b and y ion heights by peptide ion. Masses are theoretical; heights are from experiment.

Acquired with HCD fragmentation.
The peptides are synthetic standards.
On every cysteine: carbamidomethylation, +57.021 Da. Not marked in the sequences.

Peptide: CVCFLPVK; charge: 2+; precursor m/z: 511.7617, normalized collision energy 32
BEGIN PEAKS
147.113 27.0 (y1)
246.181 7.0 (y2)
260.106 25.0 (b2)
343.234 100.0 (y3)
382.212 3.0 (y6(2+))
420.137 15.0 (b3)
456.318 16.0 (y4)
567.205 6.0 (b4)
603.386 13.0 (y5)
680.289 3.0 (b5)
763.417 56.0 (y6)
862.486 6.0 (y7)
END PEAKS

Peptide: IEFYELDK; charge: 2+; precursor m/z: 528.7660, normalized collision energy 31
BEGIN PEAKS
147.113 8.0 (y1)
243.134 48.0 (b2)
262.140 14.0 (y2)
375.224 21.0 (y3)
390.202 3.0 (b3)
407.703 2.0 (y6(2+))
504.266 16.0 (y4)
553.266 3.0 (b4)
667.330 25.0 (y5)
682.308 2.0 (b5)
814.398 100.0 (y6)
943.441 50.0 (y7)
END PEAKS

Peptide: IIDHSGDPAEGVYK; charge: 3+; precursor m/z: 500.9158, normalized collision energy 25
BEGIN PEAKS
147.113 8.0 (y1)
227.175 10.0 (b2)
240.134 2.0 (b4(2+))
298.158 1.0 (y5(2+))
310.176 18.0 (y2)
369.674 32.0 (b7(2+))
382.203 100.0 (y7(2+))
409.245 3.0 (y3)
418.201 28.0 (b8(2+))
439.716 15.0 (y8(2+))
453.719 10.0 (b9(2+))
466.266 37.0 (y4)
479.261 3.0 (b4)
518.241 5.0 (b10(2+))
546.751 2.0 (b11(2+))
566.293 2.0 (b5)
580.273 10.0 (y11(2+))
595.309 62.0 (y5)
623.315 2.0 (b6)
637.786 55.0 (y12(2+))
666.346 22.0 (y6)
694.328 58.0 (y13(2+))
738.342 71.0 (b7)
763.398 27.0 (y7)
835.394 5.0 (b8)
878.425 2.0 (y8)
906.432 9.0 (b9)
935.447 3.0 (y9)
1022.479 5.0 (y10)
1092.496 1.0 (b11)
END PEAKS

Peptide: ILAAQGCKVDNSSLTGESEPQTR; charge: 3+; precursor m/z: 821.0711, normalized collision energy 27
BEGIN PEAKS
175.119 4.0 (y1)
227.175 43.0 (b2)
276.167 3.0 (y2)
298.213 29.0 (b3)
369.250 11.0 (b4)
404.225 1.0 (y3)
497.308 10.0 (b5)
501.278 69.0 (y4)
502.736 12.0 (y9(2+))
528.779 2.0 (b10(2+))
554.330 2.0 (b6)
559.278 6.0 (y10(2+))
585.800 5.0 (b11(2+))
629.316 8.0 (b12(2+))
630.321 20.0 (y5)
646.310 3.0 (y12(2+))
672.832 9.0 (b13(2+))
714.360 7.0 (b7)
717.353 53.0 (y6)
729.375 6.0 (b14(2+))
779.898 12.0 (b15(2+))
808.409 3.0 (b16(2+))
842.455 3.0 (b8)
846.395 24.0 (y7)
872.930 5.0 (b17(2+))
874.427 3.0 (y16(2+))
903.417 100.0 (y8)
916.446 2.0 (b18(2+))
941.524 6.0 (b9)
954.442 3.0 (y17(2+))
982.953 18.0 (y18(2+))
1004.464 88.0 (y9)
1046.982 8.0 (y19(2+))
1056.551 5.0 (b10)
1082.500 21.0 (y20(2+))
1117.548 16.0 (y10)
1118.019 38.0 (y21(2+))
1170.594 4.0 (b11)
1174.561 4.0 (y22(2+))
1204.580 8.0 (y11)
1257.626 4.0 (b12)
1291.612 3.0 (y12)
1344.658 6.0 (b13)
1405.655 3.0 (y13)
1457.742 5.0 (b14)
1520.682 3.0 (y14)
1619.751 2.0 (y15)
END PEAKS

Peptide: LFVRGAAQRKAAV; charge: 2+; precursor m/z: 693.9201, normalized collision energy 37
BEGIN PEAKS
189.123 2.0 (y2)
261.160 24.0 (b2)
388.255 4.0 (y4)
500.296 7.0 (b9(2+))
514.310 4.0 (y10(2+))
516.329 9.0 (b4)
544.357 3.0 (y5)
563.844 5.0 (y11(2+))
564.343 10.0 (b10(2+))
635.381 4.0 (b12(2+))
644.388 100.0 (b6)
672.415 3.0 (y6)
715.425 6.0 (b7)
743.452 4.0 (y7)
843.484 9.0 (b8)
871.511 21.0 (y9)
999.585 7.0 (b9)
END PEAKS

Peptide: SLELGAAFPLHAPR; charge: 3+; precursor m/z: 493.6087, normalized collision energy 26
BEGIN PEAKS
201.123 61.0 (b2)
240.638 2.0 (y4(2+))
272.172 7.0 (y2)
330.166 41.0 (b3)
343.209 10.0 (y3)
345.706 30.0 (y6(2+))
419.240 24.0 (y7(2+))
443.250 4.0 (b4)
454.759 20.0 (y8(2+))
480.268 11.0 (y4)
490.277 15.0 (y9(2+))
500.271 1.0 (b5)
518.788 100.0 (y10(2+))
575.330 62.0 (y11(2+))
593.352 4.0 (y5)
639.851 68.0 (y12(2+))
690.405 70.0 (y6)
837.473 13.0 (y7)
908.510 10.0 (y8)
979.547 2.0 (y9)
1036.569 8.0 (y10)
END PEAKS

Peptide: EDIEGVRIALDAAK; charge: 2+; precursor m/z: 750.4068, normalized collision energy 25
BEGIN PEAKS
147.113 29.0 (y1)
218.150 18.0 (y2)
245.077 6.0 (b2)
289.187 52.0 (y3)
358.161 3.0 (b3)
404.214 9.0 (y4)
487.203 3.0 (b4)
492.261 2.0 (b9(2+))
507.309 16.0 (y10(2+))
517.298 6.0 (y5)
548.803 1.0 (b10(2+))
571.830 4.0 (y11(2+))
588.335 4.0 (y6)
606.317 13.0 (b11(2+))
628.372 100.0 (y12(2+))
641.836 10.0 (b12(2+))
677.354 3.0 (b13(2+))
685.886 11.0 (y13(2+))
701.419 2.0 (y7)
799.394 4.0 (b7)
857.520 3.0 (y8)
912.479 4.0 (b8)
983.516 8.0 (b9)
1013.610 6.0 (y10)
1096.600 7.0 (b10)
1142.653 4.0 (y11)
1211.627 50.0 (b11)
1282.664 20.0 (b12)
1353.701 38.0 (b13)
END PEAKS

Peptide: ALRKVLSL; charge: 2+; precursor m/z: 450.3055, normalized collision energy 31
BEGIN PEAKS
132.102 36.0 (y1)
185.128 6.0 (b2)
219.134 100.0 (y2)
284.700 12.0 (b5(2+))
332.218 3.0 (y3)
341.242 31.0 (b6(2+))
384.758 29.0 (b7(2+))
414.787 3.0 (y7(2+))
469.325 27.0 (b4)
568.393 62.0 (b5)
681.477 78.0 (b6)
715.482 11.0 (y6)
768.509 15.0 (b7)
828.567 3.0 (y7)
END PEAKS

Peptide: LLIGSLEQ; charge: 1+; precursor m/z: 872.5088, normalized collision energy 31
BEGIN PEAKS
147.076 44.0 (y1)
227.175 100.0 (b2)
276.119 35.0 (y2)
340.259 22.0 (b3)
389.203 15.0 (y3)
397.281 12.0 (b4)
484.313 58.0 (b5)
533.257 23.0 (y5)
646.341 30.0 (y6)
726.440 21.0 (b7)
END PEAKS

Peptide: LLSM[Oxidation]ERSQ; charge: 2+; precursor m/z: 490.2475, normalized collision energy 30
BEGIN PEAKS
147.076 15.0 (y1)
227.175 22.0 (b2)
234.108 2.0 (y2)
314.207 3.0 (b3)
333.647 2.0 (y5(2+))
377.163 13.0 (y6(2+))
390.210 4.0 (y3)
417.213 2.0 (b7(2+))
433.705 6.0 (y7(2+))
519.252 14.0 (y4)
666.288 11.0 (y5)
753.320 100.0 (y6)
833.419 5.0 (b7)
866.404 15.0 (y7)
END PEAKS

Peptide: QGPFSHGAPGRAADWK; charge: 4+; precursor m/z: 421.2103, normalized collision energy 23
BEGIN PEAKS
147.113 6.0 (y1)
186.087 3.0 (b2)
300.828 4.0 (y8(3+))
333.192 100.0 (y2)
389.200 28.0 (y11(3+))
412.207 11.0 (b13(3+))
418.211 71.0 (y12(3+))
450.550 5.0 (b14(3+))
450.738 19.0 (y8(2+))
467.234 60.0 (y13(3+))
486.257 2.0 (y9(2+))
499.585 32.0 (y14(3+))
512.576 6.0 (b15(3+))
514.767 25.0 (y10(2+))
518.592 17.0 (y15(3+))
519.256 7.0 (y4)
583.297 18.0 (y11(2+))
626.813 6.0 (y12(2+))
700.347 2.0 (y13(2+))
END PEAKS

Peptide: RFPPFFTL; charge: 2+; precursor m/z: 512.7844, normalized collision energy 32
BEGIN PEAKS
132.102 16.0 (y1)
233.150 42.0 (y2)
249.645 5.0 (b4(2+))
304.177 18.0 (b2)
401.230 6.0 (b3)
447.237 7.0 (b7(2+))
498.282 1.0 (b4)
624.339 1.0 (y5)
645.351 100.0 (b5)
721.392 4.0 (y6)
792.419 62.0 (b6)
893.467 11.0 (b7)
END PEAKS